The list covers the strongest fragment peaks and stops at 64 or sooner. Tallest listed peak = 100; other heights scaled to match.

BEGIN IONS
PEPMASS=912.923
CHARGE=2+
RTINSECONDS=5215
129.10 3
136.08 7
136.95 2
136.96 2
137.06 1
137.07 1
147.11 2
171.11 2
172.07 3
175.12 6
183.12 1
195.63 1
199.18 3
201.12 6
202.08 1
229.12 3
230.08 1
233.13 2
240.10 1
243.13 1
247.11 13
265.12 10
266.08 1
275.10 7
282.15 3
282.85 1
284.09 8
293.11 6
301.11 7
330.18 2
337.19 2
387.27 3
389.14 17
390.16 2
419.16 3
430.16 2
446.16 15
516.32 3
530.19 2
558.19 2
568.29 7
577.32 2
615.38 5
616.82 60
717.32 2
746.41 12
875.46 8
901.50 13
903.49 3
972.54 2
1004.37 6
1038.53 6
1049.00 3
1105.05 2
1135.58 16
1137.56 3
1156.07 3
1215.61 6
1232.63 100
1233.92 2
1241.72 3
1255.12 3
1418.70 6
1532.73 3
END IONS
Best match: EYNGEPPYEMVELVR - 99%
Monoisotopic mass: 1823.8400 Da
Explained intensity: 75%
Cleavages seen: 11 of 14
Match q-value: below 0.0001
Species: Saccharomyces cerevisiae
Residues whose order the peaks leave open: E1-Y2, G4-E5, L13-V14
Peaks accounted for: 1232.63: y(10), 616.82: y(10)(2+), 389.14: b(3)-H2O, 1135.58: y(9), 446.16: b(4)-H2O, 746.41: y(6), 265.12: a(2), 875.46: y(7), 136.08: immonium Y, 568.29: y(9)(2+), 275.10: b(2)-H2O, 301.11: internal NGE, 1418.70: y(12), 175.12: y(1), 1038.53: y(8), 1215.61: y(10)-NH3, 201.12: internal VE-CO, 293.11: b(2), 615.38: y(5), 172.07: internal NG, 516.32: y(4), 229.12: internal VE, 387.27: y(3), 1532.73: y(13), 717.32: internal PPYEMV, 390.16: internal PYE, 243.13: internal EL

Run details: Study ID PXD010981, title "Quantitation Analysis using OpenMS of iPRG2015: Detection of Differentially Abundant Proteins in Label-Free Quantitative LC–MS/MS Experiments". The sample material stems from Saccharomyces cerevisiae. Benchmark study testing how statistical analysis affects the detection of differentially abundant proteins in label-free LC-MS/MS. Four samples with a constant yeast tryptic digest background were spiked with six proteins at different known amounts, and each sample was analysed in three acquisitions. This project holds the OpenMS analysis exported to mzTab. Yeast tryptic digest (200 ng) spiked with six protein digests; reduced, iodoacetamide-alkylated, trypsin digested; 110 min C18 nanoLC gradient on Easy-nLC 1000; Q Exactive DDA top-10 HCD, profile mode. Conditions of this sample: strain: S288c (ATCC 204508); material: tryptic digest of whole cells with spiked-in protein digests; spike-in mixture: sample 1. Digestion protease: trypsin. Instrument: Q Exactive, HCD.